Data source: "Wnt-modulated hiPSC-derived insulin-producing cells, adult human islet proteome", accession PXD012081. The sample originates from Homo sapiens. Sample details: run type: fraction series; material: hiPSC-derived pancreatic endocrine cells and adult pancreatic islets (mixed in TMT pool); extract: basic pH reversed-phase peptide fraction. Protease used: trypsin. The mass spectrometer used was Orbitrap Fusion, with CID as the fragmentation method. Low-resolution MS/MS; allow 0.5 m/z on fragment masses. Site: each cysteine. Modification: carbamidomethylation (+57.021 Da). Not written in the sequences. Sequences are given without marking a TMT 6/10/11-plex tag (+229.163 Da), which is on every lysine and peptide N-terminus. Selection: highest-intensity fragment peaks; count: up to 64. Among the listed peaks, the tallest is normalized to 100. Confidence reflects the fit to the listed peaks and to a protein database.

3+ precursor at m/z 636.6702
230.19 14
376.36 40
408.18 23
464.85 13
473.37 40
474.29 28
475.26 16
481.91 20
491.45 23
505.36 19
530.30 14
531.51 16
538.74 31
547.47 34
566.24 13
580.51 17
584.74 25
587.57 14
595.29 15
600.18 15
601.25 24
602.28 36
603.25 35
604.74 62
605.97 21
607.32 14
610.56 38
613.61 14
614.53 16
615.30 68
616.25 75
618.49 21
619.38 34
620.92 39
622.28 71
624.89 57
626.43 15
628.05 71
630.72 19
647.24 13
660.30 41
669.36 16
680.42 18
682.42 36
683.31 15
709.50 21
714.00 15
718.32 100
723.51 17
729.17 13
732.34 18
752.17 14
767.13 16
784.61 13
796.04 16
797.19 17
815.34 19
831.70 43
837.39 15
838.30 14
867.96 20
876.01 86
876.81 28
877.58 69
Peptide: ELCQSVM[Oxidation]PAGVDK
How sure: 0.99
Lower-ranked matches: none
Mods: oxidation on M7
Formula: C75[13C]8H140N18[15N]2O26S2
Theoretical neutral mass: 1906.9898 Da
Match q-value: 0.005
Species: Homo sapiens
Neutral mass: 1906.989 Da
Order not fixed by the main ion series: E1-S5
Fragment ions: 376.36 = y1, 491.45 = y2, 647.24 = y4, 718.32 = y5, 815.34 = y6, 408.18 = y6 2+, 481.91 = y7 2+, 531.51 = y8 2+, 547.47 = b7 2+, 660.30 = b10 2+, 709.50 = b11 2+, 622.28 = b9-H2O 2+